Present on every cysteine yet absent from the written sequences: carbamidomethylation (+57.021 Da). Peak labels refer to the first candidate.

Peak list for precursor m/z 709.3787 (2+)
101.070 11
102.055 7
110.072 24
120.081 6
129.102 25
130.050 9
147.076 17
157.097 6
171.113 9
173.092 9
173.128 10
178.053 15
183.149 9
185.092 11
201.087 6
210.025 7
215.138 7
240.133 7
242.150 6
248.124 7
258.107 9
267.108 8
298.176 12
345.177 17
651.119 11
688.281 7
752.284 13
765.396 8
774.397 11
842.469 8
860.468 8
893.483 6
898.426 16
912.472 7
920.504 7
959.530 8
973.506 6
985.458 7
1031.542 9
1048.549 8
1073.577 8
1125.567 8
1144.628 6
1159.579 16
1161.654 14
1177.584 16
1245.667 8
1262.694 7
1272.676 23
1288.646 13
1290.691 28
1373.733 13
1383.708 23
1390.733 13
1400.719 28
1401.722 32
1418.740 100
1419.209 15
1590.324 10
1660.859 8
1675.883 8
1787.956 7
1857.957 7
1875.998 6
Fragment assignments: 147.08 y1, 345.18 y3, 298.18 b3, 101.07 imm. Q, 185.09 b2, 130.05 y1-NH3, 842.47 y8, 1073.58 b10, 860.47 b8, 959.53 b9, 248.12 y2, 973.51 y9, 157.10 a2, 120.08 imm. F
Call: SPLFMGKVVNPTQ
Chance of being right: 99%
Molecular formula: C64H104N16O18S | Theoretical neutral mass: 1416.7435 Da | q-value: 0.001 | Protein match: Alpha-1-antitrypsin (SERPINA1, P01009) | Position in protein: 405-417 | Species: Homo sapiens | Observed mass: 1416.743 Da | Residues whose order the peaks leave open: S1-P2, G6-V8

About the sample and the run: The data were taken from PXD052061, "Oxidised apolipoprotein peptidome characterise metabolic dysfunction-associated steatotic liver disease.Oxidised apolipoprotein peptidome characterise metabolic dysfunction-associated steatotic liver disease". Source species: Homo sapiens. Recorded for this sample: material: serum. The spectra come from peptides that were not subjected to protease digestion. Instrument: Q Exactive.